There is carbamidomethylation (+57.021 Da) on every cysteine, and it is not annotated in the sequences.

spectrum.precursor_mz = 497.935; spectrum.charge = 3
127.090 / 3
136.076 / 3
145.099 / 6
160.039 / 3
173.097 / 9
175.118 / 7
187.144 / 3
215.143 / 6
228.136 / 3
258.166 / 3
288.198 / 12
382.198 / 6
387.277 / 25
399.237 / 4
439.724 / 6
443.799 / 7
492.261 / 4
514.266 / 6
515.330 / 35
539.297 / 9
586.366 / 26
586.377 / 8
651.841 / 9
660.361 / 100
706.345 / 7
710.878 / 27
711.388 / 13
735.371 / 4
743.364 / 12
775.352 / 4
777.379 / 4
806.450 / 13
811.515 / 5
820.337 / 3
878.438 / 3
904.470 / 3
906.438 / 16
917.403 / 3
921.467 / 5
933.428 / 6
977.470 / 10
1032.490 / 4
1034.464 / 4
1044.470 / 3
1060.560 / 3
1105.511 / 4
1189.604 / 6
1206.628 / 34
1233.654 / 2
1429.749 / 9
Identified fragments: 175.118 (y1), 288.198 (y2), 387.277 (y3), 515.330 (y4), 258.166 (y4 2+), 586.366 (y5), 806.450 (y7), 921.467 (y8), 539.297 (y9 2+), 1206.628 (y10), 660.361 (y11 2+), 710.878 (y12 2+), 743.364 (b7), 906.438 (b8), 977.470 (b9), 1105.511 (b10), 904.470 (y8-NH3), 1060.560 (y9-NH3), 1189.604 (y10-NH3), 651.841 (y11-NH3 2+), 145.099 (a2), 878.438 (a8), 492.261 (precursor-NH3 3+), 228.136 (int(QV)), 399.237 (int(IER)), 136.076 (imm Y)
Match: ATIERDGYAQVLR - 0.99
Intensity explained: 75% | Cleavages seen: 12 of 12 | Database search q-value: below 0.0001 | Order not fixed by the main ion series: none

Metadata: The origin of the sample is Sus scrofa domesticus. Experimental condition: material: spermatozoa. Digestion: trypsin. MS used: TripleTOF 5600.